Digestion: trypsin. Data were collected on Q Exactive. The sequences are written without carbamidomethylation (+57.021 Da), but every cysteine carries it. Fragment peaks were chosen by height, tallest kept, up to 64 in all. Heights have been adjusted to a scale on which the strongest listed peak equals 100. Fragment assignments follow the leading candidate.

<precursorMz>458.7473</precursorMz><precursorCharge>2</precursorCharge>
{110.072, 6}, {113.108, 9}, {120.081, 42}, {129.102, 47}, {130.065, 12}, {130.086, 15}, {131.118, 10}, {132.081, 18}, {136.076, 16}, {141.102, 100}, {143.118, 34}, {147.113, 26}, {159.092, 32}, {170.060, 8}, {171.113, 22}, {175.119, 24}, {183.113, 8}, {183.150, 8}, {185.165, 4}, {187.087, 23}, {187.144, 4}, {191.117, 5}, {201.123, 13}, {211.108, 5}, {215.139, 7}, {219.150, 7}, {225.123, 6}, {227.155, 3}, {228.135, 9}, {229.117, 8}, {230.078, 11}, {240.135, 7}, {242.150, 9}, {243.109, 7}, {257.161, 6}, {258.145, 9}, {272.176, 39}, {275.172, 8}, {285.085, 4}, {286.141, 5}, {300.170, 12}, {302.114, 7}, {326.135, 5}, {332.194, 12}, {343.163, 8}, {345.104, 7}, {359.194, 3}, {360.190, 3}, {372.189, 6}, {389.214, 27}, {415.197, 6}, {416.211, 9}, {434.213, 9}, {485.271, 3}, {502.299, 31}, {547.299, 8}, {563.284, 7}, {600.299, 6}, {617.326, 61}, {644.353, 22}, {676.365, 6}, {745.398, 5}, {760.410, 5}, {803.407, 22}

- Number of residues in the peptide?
  Its length is 8 residues.

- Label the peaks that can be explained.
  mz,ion
617.326,y6
129.102,y1-H2O
272.176,a2
159.092,immonium W
502.299,y5
389.214,y4
147.113,y1
803.407,y7
130.086,y1-NH3
300.170,b2
332.194,y3
228.135,int. LGG
258.145,y2-NH3
275.172,y2
343.163,int. DLGG
243.109,int. GGQ
372.189,y4-NH3
257.161,y2-H2O
415.197,b3
600.299,y6-NH3
286.141,int. DLG
485.271,y5-NH3

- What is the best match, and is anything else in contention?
  LWDLGGQK
Posterior probability: 99%

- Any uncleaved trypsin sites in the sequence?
  No missed cleavages.

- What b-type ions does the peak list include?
  b2 and b3.